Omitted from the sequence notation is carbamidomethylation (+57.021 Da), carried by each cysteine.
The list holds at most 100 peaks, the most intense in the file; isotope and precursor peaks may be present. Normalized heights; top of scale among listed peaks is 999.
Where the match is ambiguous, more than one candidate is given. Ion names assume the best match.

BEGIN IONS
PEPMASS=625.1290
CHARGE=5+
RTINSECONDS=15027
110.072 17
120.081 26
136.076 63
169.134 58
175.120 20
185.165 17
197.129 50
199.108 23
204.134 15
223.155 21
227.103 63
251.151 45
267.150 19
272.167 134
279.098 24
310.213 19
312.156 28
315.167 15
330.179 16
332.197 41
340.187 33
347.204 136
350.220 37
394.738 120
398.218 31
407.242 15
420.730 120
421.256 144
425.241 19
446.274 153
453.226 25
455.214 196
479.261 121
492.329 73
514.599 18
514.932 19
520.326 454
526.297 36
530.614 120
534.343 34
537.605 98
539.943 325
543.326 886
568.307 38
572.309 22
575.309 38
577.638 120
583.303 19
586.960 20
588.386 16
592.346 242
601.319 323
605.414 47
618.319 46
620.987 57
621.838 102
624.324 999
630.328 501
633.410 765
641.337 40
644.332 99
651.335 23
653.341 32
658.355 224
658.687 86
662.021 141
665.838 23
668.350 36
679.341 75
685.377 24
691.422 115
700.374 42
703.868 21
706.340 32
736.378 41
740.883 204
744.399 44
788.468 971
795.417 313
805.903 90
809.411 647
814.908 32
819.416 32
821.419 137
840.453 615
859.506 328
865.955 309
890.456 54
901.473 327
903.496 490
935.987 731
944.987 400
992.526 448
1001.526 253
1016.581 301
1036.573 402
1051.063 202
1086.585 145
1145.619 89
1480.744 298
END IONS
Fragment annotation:
110.07,immonium H
120.08,immonium F
136.08,immonium Y
169.13,internal PV-CO
175.12,y1
197.13,internal PV
272.17,y5++
279.10,internal YD
312.16,internal DPV
330.18,y3-NH3
347.20,y3
398.22,b3
446.27,y4
526.30,y5-NH3
539.94,b14+++
543.33,y5
577.64,b15+++
601.32,b16+++
630.33,b17+++
641.34,b10++
658.36,y6
740.88,b13++
744.40,y14-NH3++
809.41,b14++
821.42,y7
865.96,b15++
901.47,b16++
935.99,b17-H2O++
944.99,b17++
992.53,b18-H2O++
1001.53,b18++
1051.06,b19++
1086.59,b20++
1480.74,b13
Suggested sequence: LFHQELDRELAAGHIASLVAEYDPVATR
Posterior probability: 99%
Other possibilities: none in contention
Modified residues: none | Molecular formula: C139H217N39O43 | Precursor error: +3.0 ppm | Cleavages seen: 16 of 27 | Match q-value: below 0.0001 | From protein: Putative transmembrane protein (BN1205_004590, B9PPR4) | Protein's organism: Toxoplasma gondii
Likely interfering peptide: HIVAVLPEIDPVLFQGK/3 at m/z 625.70, with y2 204.13, b2 251.15, b3 350.22, b4 421.26, y4 479.26, b5 520.33, y5 592.35, b6 633.41, y7 788.47, b8 859.51, y8 903.50, y9 1016.58, y10 1145.62

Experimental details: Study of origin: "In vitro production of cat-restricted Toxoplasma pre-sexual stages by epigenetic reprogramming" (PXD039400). The study's record names Homo sapiens and Toxoplasma gondii RH. Experimental condition: strain: RH AP2XII-1 mAID / AP2XI-2 mAID; material: infected human foreskin fibroblast cells; genotype: AP2XII-1 and AP2XI-2 conditional double knockdown (auxin-inducible degron); treatment: indole-3-acetic acid (AP2 depletion); time: 48 h; medium: DMEM with 10% fetal bovine serum. Protein cleavage by trypsin. These spectra were measured on Q Exactive HF.